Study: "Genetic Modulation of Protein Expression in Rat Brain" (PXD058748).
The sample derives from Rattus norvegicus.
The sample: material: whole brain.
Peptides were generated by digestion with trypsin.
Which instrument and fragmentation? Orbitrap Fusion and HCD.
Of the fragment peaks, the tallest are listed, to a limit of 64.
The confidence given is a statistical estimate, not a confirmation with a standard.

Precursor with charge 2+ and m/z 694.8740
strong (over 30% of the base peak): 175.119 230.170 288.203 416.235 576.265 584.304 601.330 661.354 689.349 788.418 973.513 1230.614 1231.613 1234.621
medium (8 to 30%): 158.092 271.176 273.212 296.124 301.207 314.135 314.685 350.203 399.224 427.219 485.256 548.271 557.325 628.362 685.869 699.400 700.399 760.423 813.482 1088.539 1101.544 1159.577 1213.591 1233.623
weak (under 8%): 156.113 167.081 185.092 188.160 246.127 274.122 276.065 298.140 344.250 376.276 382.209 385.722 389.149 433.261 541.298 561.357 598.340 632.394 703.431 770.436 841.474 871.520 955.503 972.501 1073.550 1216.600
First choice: (+229.16)-ADC(+57.02)LVPSEIR [99%]
PTMs: a TMT 6/10/11-plex tag on the N-terminus and carbamidomethylation on C3; Elemental formula: C56[13C]4H102N15[15N]O19S; Precursor error: +0.1 ppm; Matched intensity: 74%; Cleavages seen: 8 of 9; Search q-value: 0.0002; Order not fixed by the main ion series: P6-S7
Peak assignments:
y1: 175.119
y2: 288.203
y5: 601.330
y6: 700.399
y7: 813.482
y8: 973.513
y9: 1088.539
b1: 301.207
b2: 416.235
b3: 576.265
b4: 689.349
b5: 788.418
b7: 972.501
b8: 1101.544
y1-NH3: 158.092
y2-NH3: 271.176
y5-NH3: 584.304
y8-H2O: 955.503
a1: 273.212
a3: 548.271
a4: 661.354
a5: 760.423
a8: 1073.550
prec-H2O^2+: 685.869
internal-PS-H2O: 167.081
internal-PS: 185.092
internal-C(+57.02)L-CO: 246.127
internal-C(+57.02)L: 274.122
internal-DC(+57.02): 276.065
internal-PSE-H2O: 296.124
internal-PSE: 314.135
internal-DC(+57.02)L: 389.149
internal-PSEI: 427.219
tag ion: 230.170